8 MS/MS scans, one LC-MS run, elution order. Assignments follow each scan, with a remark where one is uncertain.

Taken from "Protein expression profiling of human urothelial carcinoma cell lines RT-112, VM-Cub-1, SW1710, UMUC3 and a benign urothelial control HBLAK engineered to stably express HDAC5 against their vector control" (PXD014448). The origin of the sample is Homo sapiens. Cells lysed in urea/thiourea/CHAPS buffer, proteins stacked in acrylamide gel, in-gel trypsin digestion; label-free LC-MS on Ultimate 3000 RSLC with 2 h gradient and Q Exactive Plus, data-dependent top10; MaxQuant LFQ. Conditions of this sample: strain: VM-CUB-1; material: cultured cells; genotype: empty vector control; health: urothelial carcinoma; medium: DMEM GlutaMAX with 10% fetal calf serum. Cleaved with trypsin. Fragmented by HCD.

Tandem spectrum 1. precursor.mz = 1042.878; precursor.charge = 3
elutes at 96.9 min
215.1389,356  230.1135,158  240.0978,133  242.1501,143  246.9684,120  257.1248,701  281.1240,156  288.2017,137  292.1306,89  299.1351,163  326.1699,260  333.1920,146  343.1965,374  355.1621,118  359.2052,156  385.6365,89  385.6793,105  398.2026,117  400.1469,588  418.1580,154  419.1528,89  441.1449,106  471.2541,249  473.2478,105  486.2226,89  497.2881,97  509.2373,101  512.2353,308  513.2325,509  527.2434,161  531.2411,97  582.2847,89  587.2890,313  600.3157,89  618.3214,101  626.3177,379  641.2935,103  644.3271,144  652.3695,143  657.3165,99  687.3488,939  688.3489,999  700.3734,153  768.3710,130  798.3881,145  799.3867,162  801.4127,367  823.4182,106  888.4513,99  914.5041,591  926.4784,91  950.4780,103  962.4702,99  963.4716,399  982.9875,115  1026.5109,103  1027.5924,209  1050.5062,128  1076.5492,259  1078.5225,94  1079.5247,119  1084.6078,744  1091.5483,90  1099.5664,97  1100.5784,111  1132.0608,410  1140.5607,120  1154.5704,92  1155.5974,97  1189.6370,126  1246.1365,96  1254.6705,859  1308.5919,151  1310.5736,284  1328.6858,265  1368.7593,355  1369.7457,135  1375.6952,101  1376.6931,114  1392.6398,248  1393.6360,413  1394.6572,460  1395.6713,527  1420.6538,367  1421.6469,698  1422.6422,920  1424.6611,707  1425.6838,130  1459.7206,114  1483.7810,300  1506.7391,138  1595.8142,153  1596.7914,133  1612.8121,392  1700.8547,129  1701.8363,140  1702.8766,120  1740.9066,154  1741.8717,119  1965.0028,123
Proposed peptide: TLQQFPGGSIDLQKEDNGIGILTLNNPSR with an M+1 precursor
ID confidence: 80%
Alternatives: TLQQFPGGSIDLQ(+0.98)KEDNGIGILTLNNPSR (5%)
Deamidation and a 13C precursor both add about 1 Da.
Peak annotations (first sequence): 359.21 -> y3, 473.25 -> y4, 587.29 -> y5, 700.37 -> y6, 801.41 -> y7, 914.50 -> y8, 1027.59 -> y9, 1084.61 -> y10, 1368.76 -> y13, 1483.78 -> y14, 1612.81 -> y15, 1740.91 -> y16, 1254.67 -> y24^2+, 215.14 -> b2, 343.20 -> b3, 471.25 -> b4, 618.32 -> b5, 1595.81 -> y15-NH3, 926.48 -> y17-NH3^2+, 1965.00 -> y18-NH3, 1246.14 -> y24-NH3^2+, 326.17 -> b3-NH3, 600.32 -> b5-H2O, 1375.70 -> b26-NH3^2+, 281.12 -> internal-NPS-H2O, 299.14 -> internal-NPS, 527.24 -> internal-PGGSID

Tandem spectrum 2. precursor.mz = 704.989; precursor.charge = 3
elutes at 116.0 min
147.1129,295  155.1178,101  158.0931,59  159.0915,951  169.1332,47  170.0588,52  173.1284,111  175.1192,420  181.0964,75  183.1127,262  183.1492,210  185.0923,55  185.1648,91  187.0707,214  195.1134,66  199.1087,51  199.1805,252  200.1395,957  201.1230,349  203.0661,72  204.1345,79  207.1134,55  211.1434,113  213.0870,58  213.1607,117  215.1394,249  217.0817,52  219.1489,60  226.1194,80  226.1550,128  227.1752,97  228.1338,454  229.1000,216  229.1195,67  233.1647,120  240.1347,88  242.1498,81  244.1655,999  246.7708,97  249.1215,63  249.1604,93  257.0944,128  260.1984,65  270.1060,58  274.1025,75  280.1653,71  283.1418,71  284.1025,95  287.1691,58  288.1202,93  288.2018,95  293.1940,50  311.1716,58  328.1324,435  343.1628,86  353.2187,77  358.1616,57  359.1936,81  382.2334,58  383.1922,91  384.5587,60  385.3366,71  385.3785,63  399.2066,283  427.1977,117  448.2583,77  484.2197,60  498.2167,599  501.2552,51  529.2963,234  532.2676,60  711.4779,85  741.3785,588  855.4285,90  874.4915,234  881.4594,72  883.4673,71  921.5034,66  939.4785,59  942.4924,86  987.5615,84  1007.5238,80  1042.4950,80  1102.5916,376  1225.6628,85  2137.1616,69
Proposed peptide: C(+39.99)IAVGESDGSIWNPDGIDPK
ID confidence: 75%
Alternatives: none in contention
Peak annotations: 147.11 -> y1, 244.17 -> y2, 359.19 -> y3, 529.30 -> y5, 741.38 -> y7, 855.43 -> y8, 257.09 -> b2, 328.13 -> b3, 427.20 -> b4, 484.22 -> b5, 226.16 -> y2-H2O, 229.10 -> a2, 399.21 -> a4, 228.13 -> internal-AVG, 270.11 -> internal-PDG, 274.10 -> internal-GES, 383.19 -> internal-PDGI, 498.22 -> internal-PDGID, 159.09 -> immonium W

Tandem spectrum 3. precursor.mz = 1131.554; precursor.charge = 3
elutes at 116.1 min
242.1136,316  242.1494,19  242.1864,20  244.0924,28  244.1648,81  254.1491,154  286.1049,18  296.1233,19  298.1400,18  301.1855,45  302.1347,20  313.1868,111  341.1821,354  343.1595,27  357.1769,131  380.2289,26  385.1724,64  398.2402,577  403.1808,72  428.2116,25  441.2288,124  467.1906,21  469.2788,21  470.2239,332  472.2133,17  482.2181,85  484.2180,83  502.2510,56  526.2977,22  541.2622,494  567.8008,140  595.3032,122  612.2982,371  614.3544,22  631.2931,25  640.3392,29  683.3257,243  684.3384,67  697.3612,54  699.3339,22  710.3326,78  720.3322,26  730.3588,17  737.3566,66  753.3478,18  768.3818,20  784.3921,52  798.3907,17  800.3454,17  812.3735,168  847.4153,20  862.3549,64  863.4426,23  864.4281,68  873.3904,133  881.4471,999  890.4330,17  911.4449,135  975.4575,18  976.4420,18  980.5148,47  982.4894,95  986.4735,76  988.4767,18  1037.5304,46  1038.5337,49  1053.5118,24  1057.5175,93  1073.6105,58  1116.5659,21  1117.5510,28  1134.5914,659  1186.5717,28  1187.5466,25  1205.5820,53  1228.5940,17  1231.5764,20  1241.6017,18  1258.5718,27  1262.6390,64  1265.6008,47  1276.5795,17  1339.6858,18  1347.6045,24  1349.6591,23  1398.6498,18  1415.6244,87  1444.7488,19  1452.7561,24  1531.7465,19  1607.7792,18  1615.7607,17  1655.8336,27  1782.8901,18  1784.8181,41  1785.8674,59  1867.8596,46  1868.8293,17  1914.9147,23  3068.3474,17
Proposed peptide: unidentified

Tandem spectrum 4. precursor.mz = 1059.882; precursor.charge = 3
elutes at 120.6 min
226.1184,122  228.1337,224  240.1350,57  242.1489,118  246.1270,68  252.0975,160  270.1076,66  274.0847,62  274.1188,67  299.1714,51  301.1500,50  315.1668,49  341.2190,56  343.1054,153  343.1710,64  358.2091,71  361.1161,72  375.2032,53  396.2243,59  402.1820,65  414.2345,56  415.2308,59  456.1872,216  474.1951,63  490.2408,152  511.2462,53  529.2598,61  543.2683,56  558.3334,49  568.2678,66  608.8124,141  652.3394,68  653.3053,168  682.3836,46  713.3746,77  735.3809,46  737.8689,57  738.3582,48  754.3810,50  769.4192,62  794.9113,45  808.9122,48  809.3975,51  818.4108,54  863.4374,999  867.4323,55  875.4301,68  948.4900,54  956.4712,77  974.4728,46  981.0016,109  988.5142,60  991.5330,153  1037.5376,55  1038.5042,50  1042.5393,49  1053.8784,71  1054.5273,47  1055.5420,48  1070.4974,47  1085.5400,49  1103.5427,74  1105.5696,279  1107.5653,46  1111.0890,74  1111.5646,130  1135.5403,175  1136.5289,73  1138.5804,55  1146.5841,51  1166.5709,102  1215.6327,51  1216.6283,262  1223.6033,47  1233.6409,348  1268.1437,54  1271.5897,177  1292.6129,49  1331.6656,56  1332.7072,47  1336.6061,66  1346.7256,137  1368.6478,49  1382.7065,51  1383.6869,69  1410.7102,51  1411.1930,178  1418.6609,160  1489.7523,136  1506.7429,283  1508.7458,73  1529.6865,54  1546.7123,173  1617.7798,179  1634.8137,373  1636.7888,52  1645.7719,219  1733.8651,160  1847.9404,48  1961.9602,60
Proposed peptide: EVKGDLENAFLNLVQ(-17.03)C(+57.02)IQNKPLYFADR
ID confidence: 10%
Alternatives: EVKGDLENAFLNLVQC(+57.02)IQ(-17.03)NKPLYFADR (10%); EVKGDLENAFLNLVQC(+57.02)IQN(-17.03)KPLYFADR (10%)
Localization is not certain.
Peak annotations (first sequence): 818.41 -> y13^2+, 1847.94 -> y15, 1961.96 -> y16, 1111.56 -> y18^2+, 1382.71 -> y23^2+, 1411.19 -> y24^2+, 414.23 -> b4, 529.26 -> b5, 956.47 -> b9, 1103.54 -> b10, 1216.63 -> b11, 608.81 -> b11^2+, 343.17 -> y3-H2O, 490.24 -> y4-H2O, 653.31 -> y5-H2O, 863.44 -> y7-H2O, 991.53 -> y8-H2O, 1105.57 -> y9-H2O, 1233.64 -> y10-H2O, 1346.73 -> y11-H2O, 1506.74 -> y12-H2O, 754.38 -> y12-NH3^2+, 1617.78 -> y13-H2O, 809.40 -> y13-H2O^2+, 1138.58 -> y19-NH3^2+, 396.22 -> b4-H2O, 511.25 -> b5-H2O, 867.43 -> b8-H2O, 1085.54 -> b10-H2O, 543.27 -> b10-H2O^2+, 713.37 -> b13-H2O^2+, 1053.88 -> prec-H2O^3+, 228.13 -> internal-LN, 242.15 -> internal-IQ, 301.15 -> internal-KGD, 341.22 -> internal-LNL, 375.20 -> internal-FLN, 402.18 -> internal-C(+57.02)IQ

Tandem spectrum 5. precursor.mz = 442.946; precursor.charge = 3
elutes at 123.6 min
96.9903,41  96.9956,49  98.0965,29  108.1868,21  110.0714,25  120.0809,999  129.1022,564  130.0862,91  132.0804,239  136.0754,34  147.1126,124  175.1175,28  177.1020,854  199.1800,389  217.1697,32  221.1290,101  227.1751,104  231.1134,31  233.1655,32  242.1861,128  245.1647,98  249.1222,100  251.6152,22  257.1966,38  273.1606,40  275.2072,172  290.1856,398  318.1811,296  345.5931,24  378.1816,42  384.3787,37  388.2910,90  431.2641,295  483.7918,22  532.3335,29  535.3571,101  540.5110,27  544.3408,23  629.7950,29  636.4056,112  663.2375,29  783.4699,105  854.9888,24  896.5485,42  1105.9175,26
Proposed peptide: (+57.02)-FLLLFTFLKK
ID confidence: 70%
Alternatives: none in contention
Peak annotations: 147.11 -> y1, 275.21 -> y2, 388.29 -> y3, 535.36 -> y4, 636.41 -> y5, 783.47 -> y6, 896.55 -> y7, 318.18 -> b2, 431.26 -> b3, 544.34 -> b4, 129.10 -> y1-H2O, 130.09 -> y1-NH3, 257.20 -> y2-H2O, 177.10 -> a1, 290.19 -> a2, 199.18 -> internal-LL-CO, 221.13 -> internal-FT-CO, 227.18 -> internal-LL, 231.11 -> internal-FT-H2O, 242.19 -> internal-LK, 249.12 -> internal-FT, 120.08 -> immonium F

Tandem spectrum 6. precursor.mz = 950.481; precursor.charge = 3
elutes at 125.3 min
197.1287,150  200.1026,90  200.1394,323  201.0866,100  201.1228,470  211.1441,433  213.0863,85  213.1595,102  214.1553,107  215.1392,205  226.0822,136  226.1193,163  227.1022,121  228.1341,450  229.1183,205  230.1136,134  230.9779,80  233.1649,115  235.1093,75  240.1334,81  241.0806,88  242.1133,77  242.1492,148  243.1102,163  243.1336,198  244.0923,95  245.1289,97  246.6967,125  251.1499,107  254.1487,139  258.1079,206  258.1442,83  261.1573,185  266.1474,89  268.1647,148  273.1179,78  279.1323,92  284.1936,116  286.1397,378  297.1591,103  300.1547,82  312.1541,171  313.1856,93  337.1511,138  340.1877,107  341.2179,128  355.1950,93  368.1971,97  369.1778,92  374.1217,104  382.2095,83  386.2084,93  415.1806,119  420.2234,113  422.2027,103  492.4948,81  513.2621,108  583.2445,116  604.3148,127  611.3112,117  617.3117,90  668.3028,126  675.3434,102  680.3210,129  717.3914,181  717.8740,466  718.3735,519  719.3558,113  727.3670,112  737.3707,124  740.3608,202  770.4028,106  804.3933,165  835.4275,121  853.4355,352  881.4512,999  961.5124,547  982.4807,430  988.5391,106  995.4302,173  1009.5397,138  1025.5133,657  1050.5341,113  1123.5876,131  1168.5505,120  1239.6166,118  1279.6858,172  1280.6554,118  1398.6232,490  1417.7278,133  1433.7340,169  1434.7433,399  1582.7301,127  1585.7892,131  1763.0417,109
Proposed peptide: DREPIEIEWDDLAQLPFLTM(+15.99)C(+57.02)IK with an M+1 precursor
ID confidence: 85%
Alternatives: none in contention
Stretches of unproven order: D1-I5, L12-A13, Q14-L15, P16-L18, T19-M20, C21-K23
Peak annotations: 420.22 -> y3, 668.30 -> y5, 1025.51 -> y8, 513.26 -> y8^2+, 611.31 -> b5, 740.36 -> b6, 853.44 -> b7, 982.48 -> b8, 1168.55 -> b9, 1398.62 -> b11, 1582.73 -> b13, 961.51 -> y8-CH4SO, 1433.73 -> y12-NH3, 717.39 -> y12-NH3^2+, 297.16 -> b5-H2O^2+, 835.43 -> b7-H2O, 300.15 -> internal-DLA, 313.19 -> internal-LAQ, 340.19 -> internal-EPI, 415.18 -> internal-DDLA, 1434.74 -> y12-NH3 13C

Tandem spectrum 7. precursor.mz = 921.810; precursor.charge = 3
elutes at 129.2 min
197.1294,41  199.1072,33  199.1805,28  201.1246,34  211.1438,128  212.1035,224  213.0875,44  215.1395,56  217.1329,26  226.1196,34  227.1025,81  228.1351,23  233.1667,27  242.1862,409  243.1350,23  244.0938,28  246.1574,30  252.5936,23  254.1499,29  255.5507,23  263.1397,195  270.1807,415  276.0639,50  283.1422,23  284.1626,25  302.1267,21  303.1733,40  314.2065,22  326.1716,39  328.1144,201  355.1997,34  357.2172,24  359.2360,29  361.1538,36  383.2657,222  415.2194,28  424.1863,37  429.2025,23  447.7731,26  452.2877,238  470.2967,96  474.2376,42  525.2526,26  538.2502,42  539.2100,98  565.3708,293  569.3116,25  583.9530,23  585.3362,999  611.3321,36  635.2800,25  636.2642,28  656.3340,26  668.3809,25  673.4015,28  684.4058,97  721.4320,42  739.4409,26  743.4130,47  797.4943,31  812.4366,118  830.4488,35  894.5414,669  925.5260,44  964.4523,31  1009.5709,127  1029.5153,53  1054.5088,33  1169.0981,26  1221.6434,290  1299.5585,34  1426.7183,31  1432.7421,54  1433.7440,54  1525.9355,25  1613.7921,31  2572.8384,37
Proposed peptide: (+57.02)-VLLSIC(+57.02)SLLC(+57.02)DPNPDDPLVPEIAR
ID confidence: 75%
Alternatives: none in contention
Peak annotations: 246.16 -> y2, 359.24 -> y3, 585.34 -> y5, 684.41 -> y6, 797.49 -> y7, 894.54 -> y8, 447.77 -> y8^2+, 1009.57 -> y9, 1221.64 -> y11, 611.33 -> y11^2+, 1432.74 -> y13, 270.18 -> b2, 383.27 -> b3, 470.30 -> b4, 743.41 -> b6, 830.45 -> b7, 284.16 -> y5-H2O^2+, 452.29 -> b4-H2O, 565.37 -> b5-H2O, 812.44 -> b7-H2O, 925.53 -> b8-H2O, 242.19 -> a2, 197.13 -> internal-VP, 199.11 -> internal-PE-CO, 201.12 -> internal-LS, 211.14 -> internal-PL, 212.10 -> internal-PN, 213.09 -> internal-DP, 215.14 -> internal-EI-CO, 227.10 -> internal-PE, 243.14 -> internal-EI, 276.06 -> internal-C(+57.02)D, 314.21 -> internal-LLS, 326.17 -> internal-DPL, 328.11 -> internal-PDD, 361.15 -> internal-SIC(+57.02), 424.19 -> internal-DPNP, 474.24 -> internal-LSIC(+57.02), 538.25 -> internal-PDDPL, 539.21 -> internal-PNPDD, 636.26 -> internal-PNPDDP, 1433.74 -> y13 13C

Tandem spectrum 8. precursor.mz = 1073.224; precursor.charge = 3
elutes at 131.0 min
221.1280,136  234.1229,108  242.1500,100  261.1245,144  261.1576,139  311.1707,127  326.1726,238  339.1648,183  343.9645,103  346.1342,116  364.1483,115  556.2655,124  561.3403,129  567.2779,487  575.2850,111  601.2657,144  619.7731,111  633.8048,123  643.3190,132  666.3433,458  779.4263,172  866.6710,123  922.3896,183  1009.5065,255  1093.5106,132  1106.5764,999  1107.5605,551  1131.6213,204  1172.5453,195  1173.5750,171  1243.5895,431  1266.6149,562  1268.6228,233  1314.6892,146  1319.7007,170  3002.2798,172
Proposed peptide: GKYLVLFFYPLDFTFVC(+57.02)PTEIVAFSDK with an M+1 precursor
ID confidence: 90%
Alternatives: none in contention
Stretches of unproven order: G1-V5, L6-Y9, P10-V16, T19-E20, A23-K27
Peak annotations: 567.28 -> y5, 666.34 -> y6, 779.43 -> y7, 1009.51 -> y9, 1106.58 -> y10, 1266.61 -> y11, 633.80 -> y11^2+, 561.34 -> b5, 1131.62 -> b9, 261.12 -> internal-YP, 261.16 -> internal-LF, 326.17 -> internal-PLD, 364.15 -> internal-DFT